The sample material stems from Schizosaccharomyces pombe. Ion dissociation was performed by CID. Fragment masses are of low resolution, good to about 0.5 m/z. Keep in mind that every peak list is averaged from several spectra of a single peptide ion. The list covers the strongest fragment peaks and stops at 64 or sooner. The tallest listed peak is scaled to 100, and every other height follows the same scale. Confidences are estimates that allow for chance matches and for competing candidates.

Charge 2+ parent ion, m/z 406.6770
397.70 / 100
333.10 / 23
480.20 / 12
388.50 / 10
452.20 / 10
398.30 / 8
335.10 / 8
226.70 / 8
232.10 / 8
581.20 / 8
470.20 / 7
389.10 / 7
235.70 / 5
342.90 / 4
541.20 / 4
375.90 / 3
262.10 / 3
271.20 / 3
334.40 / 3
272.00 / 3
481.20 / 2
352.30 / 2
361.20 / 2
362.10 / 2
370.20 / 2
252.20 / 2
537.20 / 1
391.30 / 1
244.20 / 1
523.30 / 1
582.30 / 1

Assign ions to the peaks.
397.70	prec-H2O 2+
333.10	y3
480.20	b4
452.20	y4-H2O
226.70	y4-H2O 2+
232.10	y2
581.20	b5
470.20	y4
235.70	y4 2+
541.20	y5
271.20	y5 2+
272.00	b2
481.20	b4 13C
582.30	b5 13C

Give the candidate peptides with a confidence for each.
1. Q[Gln->pyro-Glu]C[Carbamidomethyl]AHTGR | 95%

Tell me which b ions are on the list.
b2, b4 and b5.